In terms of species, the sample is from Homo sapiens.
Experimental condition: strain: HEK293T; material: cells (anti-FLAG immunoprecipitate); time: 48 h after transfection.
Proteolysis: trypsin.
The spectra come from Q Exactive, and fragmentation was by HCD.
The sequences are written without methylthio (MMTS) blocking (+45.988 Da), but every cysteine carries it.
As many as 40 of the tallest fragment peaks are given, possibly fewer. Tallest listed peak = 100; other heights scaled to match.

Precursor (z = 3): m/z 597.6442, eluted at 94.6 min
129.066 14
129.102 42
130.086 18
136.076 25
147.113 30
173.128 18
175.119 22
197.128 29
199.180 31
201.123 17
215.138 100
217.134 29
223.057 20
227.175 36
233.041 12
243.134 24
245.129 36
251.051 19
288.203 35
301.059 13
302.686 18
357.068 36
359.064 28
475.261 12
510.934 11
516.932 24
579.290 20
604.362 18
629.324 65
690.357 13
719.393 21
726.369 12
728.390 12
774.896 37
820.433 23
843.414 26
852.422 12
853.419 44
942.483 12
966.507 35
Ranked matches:
1) EIPFLNEQTN(+0.98)SKIEK: 0.99
Mods: deamidation on N10; Elemental formula: C79H127N19O28; Calculated mass: 1789.9098 Da; Precursor error: +0.5 ppm; Share of listed intensity explained: 37%; Bonds covered: 7 of 14; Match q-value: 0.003; Protein match: PHD finger protein 3 (PHF3, Q92576); Organism: Homo sapiens; Precursor neutral mass: 1789.911 Da; Order not fixed by the main ion series: E1-I2, F4-E7, S11-E14
Fragment assignments:
* 147.113 = y1
* 604.362 = y5
* 302.686 = y5(2+)
* 719.393 = y6
* 820.433 = y7
* 726.369 = y12(2+)
* 774.896 = y13(2+)
* 516.932 = y13(3+)
* 243.134 = b2
* 843.414 = b7
* 129.102 = y1-18
* 130.086 = y1-17
* 215.138 = a2